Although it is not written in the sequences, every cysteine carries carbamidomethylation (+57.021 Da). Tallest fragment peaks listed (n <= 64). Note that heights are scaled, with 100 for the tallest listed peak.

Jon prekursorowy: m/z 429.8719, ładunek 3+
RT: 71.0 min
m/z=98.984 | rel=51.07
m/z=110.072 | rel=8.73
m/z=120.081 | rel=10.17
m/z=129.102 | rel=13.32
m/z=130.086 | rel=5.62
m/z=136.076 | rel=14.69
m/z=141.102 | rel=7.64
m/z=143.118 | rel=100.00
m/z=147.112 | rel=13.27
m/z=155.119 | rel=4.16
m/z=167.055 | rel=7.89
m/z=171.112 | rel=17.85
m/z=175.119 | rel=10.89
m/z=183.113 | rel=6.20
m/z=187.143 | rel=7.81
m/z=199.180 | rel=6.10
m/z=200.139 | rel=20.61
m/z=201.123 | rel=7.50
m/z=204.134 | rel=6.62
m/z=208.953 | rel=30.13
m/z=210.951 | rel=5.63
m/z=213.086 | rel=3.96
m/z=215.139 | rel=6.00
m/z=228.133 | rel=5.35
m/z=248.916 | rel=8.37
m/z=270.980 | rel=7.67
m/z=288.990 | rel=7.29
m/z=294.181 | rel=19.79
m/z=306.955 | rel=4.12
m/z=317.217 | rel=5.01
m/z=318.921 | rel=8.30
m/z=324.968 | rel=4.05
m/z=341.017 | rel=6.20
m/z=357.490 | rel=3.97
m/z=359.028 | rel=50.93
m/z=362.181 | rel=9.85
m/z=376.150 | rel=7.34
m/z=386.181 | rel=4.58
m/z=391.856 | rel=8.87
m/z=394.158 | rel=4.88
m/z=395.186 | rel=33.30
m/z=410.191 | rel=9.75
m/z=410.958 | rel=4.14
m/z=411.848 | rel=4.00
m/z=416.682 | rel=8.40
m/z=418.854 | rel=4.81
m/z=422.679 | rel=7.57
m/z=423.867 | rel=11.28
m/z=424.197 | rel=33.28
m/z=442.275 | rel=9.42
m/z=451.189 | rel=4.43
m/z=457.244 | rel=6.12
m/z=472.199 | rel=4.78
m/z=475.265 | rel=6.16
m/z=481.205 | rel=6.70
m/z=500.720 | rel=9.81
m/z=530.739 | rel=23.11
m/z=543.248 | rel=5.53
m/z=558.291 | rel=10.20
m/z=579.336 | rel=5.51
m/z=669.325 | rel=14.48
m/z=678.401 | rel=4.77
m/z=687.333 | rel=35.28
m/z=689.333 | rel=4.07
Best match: no reliable match
Neutral mass: 1286.594 Da

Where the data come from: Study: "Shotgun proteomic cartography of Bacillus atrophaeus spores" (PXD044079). The origin of the sample is Bacillus atrophaeus ATCC 9372. Sample details: strain: ATCC 9372; material: spores; extract: SDS-PAGE single band, trypsin digest. Peptides were generated by digestion with trypsin. Data acquired on Q Exactive HF.